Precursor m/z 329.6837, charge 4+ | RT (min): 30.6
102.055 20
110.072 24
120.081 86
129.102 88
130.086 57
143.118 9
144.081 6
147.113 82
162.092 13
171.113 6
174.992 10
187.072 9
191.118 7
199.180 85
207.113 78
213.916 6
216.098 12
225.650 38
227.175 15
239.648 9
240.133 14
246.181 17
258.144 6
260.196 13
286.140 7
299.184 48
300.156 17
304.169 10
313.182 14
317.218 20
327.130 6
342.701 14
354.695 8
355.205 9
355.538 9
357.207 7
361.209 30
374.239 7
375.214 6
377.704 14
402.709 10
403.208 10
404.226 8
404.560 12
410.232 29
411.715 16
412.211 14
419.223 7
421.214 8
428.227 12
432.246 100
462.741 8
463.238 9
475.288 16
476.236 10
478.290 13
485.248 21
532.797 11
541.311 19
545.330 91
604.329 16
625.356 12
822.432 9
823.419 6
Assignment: SFARIHETNLK (prob. 99%)
Mods: none
Precursor error: +1.0 ppm
Explained intensity: 46%
Protein match: Aconitate hydratase, mitochondrial (Aco2, Q99KI0)
Residues: 690-700
Taxon: Mus musculus
Residues the ladder does not order: A3-H6
Fragment annotation: 129.10 -> y1-H2O; 120.08 -> F immonium; 147.11 -> y1; 207.11 -> a2; 130.09 -> y1-NH3; 361.21 -> y9+++; 410.23 -> y10+++; 110.07 -> H immonium; 102.06 -> E immonium; 541.31 -> y9++; 475.29 -> y4; 604.33 -> y5; 412.21 -> b7-H2O++; 260.20 -> y2; 478.29 -> int ARIH; 532.80 -> y9-NH3++; 421.21 -> b7++; 462.74 -> b8-H2O++; 374.24 -> y3; 419.22 -> y7-NH3++; 357.21 -> y3-NH3; 375.21 -> int FAR; 823.42 -> b7-H2O

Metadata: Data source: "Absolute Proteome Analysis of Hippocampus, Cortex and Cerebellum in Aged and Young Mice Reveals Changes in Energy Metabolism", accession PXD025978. The sample analysed here came from Mus musculus. Conditions of this sample: strain: C57BL/10J; extract: SDS lysate, MED FASP LysC and trypsin digest. Proteins were digested with trypsin. The fragmentation method was HCD, and the measurements were made on Q Exactive HF.